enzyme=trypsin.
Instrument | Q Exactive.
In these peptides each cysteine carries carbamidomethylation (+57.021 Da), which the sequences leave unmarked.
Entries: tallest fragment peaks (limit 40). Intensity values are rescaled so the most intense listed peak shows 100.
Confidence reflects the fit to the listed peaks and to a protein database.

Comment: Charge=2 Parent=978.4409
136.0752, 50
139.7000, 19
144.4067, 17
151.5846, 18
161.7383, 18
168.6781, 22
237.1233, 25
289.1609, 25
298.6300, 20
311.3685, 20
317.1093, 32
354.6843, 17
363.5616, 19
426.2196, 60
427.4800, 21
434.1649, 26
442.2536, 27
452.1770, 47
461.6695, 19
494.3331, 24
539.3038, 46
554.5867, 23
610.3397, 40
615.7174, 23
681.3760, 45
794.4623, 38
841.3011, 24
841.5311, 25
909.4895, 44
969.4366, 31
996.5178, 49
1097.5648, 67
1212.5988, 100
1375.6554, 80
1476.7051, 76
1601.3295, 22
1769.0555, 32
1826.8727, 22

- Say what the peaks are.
  289.1609  y2 +NR
426.2196  y3 +H
539.3038  y4 +L
610.3397  y5 +A
681.3760  y6 +A
794.4623  y7 +L
909.4895  y8 +D
996.5178  y9 +S
1097.5648  y10 +T
1212.5988  y11 +D
1375.6554  y12 +Y
1476.7051  y13 +T
317.1093  b4
841.3011  b8-H2O
969.4366  precursor-H2O++
136.0752  Y immonium

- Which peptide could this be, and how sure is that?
  SDGGYTYDTSDLAALHNR
Probability correct: 0.99

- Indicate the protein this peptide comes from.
  Arginine--tRNA ligase, cytoplasmic (RARS1, A0A671U902), residues 386 to 403.

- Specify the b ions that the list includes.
  b4.

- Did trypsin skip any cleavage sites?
  None were missed.